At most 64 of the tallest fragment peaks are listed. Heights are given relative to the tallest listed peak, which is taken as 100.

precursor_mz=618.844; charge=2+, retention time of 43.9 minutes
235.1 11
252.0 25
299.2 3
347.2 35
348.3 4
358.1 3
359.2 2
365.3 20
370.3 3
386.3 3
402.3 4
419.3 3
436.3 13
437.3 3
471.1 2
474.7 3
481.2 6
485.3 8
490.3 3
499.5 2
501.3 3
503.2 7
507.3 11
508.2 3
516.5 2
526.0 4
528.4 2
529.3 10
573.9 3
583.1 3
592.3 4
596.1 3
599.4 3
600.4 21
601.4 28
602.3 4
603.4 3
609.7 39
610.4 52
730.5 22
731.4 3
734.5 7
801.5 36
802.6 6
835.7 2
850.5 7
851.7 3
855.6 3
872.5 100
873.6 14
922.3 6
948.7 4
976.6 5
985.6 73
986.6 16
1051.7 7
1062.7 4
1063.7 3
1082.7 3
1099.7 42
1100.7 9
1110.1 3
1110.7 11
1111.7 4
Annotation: y3 = 402.3 | y4 = 503.2 | y6 = 730.5 | y7 = 801.5 | y8 = 872.5 | y9 = 985.6 | y10 = 1099.7 | b2 = 252.0 | b3 = 365.3 | b4 = 436.3 | b5 = 507.3 | b7 = 734.5 | b9 = 948.7 | b10 = 1062.7 | y5-H2O = 599.4 | y5-NH3 = 600.4 | y8-NH3 = 855.6 | y10-NH3 = 1082.7 | b2-NH3 = 235.1 | b3-H2O = 347.2 | b4-NH3 = 419.3 | b5-NH3 = 490.3 | p-H2O++ = 609.7 | b4 isotope = 437.3 | b5 isotope = 508.2 | y6 isotope = 731.4 | y7 isotope = 802.6 | y8 isotope = 873.6 | y9 isotope = 986.6 | b10 isotope = 1063.7 | y10 isotope = 1100.7
Best hit: HNIAALNTLNR 0.99
Monoisotopic mass: 1235.6735 Da
Bonds covered: 9 of 10
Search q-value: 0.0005
Taxon: Bacillus subtilis
Cleavage: one end was not made by the enzyme
Residues the ladder does not order: L6-N7

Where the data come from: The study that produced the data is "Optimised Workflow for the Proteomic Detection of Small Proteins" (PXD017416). This sample is of Bacillus subtilis subsp. subtilis str. 168 origin. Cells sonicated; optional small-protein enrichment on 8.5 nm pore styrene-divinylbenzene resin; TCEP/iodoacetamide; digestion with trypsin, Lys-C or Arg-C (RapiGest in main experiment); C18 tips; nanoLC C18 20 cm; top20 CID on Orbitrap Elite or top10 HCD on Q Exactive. Conditions of this sample: strain: 168 trp+; material: cells; extract: trypsin digest; method: LTQ Orbitrap Elite, CID. Digestion was done with trypsin. Ion dissociation was performed by CID. Fragments were measured at unit resolution, so match them within 0.5 m/z.